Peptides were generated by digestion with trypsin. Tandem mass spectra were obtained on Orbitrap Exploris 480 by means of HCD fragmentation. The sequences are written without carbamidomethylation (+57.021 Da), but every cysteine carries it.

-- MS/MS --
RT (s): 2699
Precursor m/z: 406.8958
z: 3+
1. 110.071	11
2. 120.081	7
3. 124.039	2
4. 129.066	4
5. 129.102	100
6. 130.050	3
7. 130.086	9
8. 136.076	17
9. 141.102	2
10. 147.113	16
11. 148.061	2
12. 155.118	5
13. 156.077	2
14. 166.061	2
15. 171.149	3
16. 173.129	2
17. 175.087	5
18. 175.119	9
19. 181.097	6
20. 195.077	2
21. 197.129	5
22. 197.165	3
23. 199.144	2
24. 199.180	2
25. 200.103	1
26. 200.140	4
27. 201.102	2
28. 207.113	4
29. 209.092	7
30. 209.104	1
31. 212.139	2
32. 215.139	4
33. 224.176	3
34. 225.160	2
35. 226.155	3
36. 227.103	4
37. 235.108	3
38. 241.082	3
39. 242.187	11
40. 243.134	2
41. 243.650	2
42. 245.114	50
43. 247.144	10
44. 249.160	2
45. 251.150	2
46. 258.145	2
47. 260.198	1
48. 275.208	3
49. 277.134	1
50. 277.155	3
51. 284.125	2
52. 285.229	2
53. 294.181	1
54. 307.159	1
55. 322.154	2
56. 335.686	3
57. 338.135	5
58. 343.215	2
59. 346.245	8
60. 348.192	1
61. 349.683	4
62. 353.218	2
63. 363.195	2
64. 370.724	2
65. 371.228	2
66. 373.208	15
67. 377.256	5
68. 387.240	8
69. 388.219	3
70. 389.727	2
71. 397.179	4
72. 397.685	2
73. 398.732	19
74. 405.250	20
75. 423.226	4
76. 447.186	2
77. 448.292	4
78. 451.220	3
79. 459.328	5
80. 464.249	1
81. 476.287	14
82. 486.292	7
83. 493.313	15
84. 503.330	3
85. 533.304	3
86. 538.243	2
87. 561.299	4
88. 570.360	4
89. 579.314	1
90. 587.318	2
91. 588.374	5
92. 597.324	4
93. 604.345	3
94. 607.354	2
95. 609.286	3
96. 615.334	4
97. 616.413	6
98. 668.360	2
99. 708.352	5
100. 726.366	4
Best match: KLYAQELKPE (0.99)
Modifications: none | Formula: C56H91N13O17 | Precursor error: -0.0 ppm | Explained intensity: 33% | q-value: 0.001 | Specificity: one end was not made by the enzyme
Ion assignments: 130.05 (y1-H2O), 136.08 (imm Y), 148.06 (y1), 224.18 (b2-H2O), 225.16 (b2-NH3), 227.10 (y2-H2O), 242.19 (b2), 243.65 (y4 2+), 245.11 (y2), 348.19 (int LYA), 353.22 (int ELK-H2O), 363.20 (y6-H2O 2+), 371.23 (int ELK), 373.21 (y3), 377.26 (a3), 387.24 (b3-H2O), 388.22 (b3-NH3), 405.25 (b3), 448.29 (a4), 476.29 (b4), 486.29 (y4), 587.32 (b5-NH3), 597.32 (y5-H2O), 604.35 (b5), 615.33 (y5), 726.37 (y6-NH3)